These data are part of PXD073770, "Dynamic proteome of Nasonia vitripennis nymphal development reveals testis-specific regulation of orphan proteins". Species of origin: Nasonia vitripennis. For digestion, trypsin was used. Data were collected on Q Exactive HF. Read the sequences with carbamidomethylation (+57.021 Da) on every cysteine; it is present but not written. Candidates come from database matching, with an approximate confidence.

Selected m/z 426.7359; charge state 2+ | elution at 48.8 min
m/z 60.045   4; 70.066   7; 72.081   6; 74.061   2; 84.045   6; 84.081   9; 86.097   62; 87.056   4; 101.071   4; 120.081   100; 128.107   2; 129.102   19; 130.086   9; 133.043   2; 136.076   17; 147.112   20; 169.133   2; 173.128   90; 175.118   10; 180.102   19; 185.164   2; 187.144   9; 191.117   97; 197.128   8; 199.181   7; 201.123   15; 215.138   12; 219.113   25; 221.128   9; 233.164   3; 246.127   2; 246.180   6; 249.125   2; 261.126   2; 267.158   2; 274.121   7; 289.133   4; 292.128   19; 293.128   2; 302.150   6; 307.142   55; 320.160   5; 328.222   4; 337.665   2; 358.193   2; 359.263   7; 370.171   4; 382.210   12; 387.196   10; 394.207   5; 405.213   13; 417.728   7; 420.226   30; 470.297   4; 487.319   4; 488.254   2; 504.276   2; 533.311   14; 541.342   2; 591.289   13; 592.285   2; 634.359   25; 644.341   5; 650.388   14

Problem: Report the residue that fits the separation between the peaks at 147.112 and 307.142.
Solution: For a gap of 160.030, the match is cysteine (C) with carbamidomethylation, with residue mass 160.031.

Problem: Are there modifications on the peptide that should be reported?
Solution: No modification to report.

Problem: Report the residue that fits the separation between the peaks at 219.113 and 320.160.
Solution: gap=101.047; residue=threonine (T); residue mass=101.048

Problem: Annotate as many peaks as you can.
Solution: 74.061 is T immonium; 84.081 is K-NH3 immonium; 86.097 is L/I immonium; 120.081 is F immonium; 129.102 is y1-H2O; 130.086 is y1-NH3; 133.043 is C(cam) immonium; 147.112 is y1; 187.144 is internal-TL-CO; 191.117 is a2; 197.128 is internal-TL-H2O; 215.138 is internal-TL; 219.113 is b2; 221.128 is internal-FT-CO; 246.127 is internal-IC-CO; 249.125 is internal-FT; 267.158 is y4 2+; 274.121 is internal-IC; 289.133 is y2-H2O; 302.150 is b3-H2O; 307.142 is y2; 320.160 is b3; 328.222 is internal-TLI; 382.210 is y6-H2O 2+; 417.728 is prec-H2O 2+; 420.226 is y3; 488.254 is internal-TLIC; 533.311 is y4; 634.359 is y5

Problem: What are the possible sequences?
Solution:
- AFTLICK, probability 0.99

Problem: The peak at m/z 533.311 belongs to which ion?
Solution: The m/z 533.311 peak is y4, meaning the last 4 residues (LICK), charge 1+.

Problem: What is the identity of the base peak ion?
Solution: The identity of the m/z 120.081 peak is F immonium: the immonium ion of phenylalanine.

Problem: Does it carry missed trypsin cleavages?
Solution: No, none.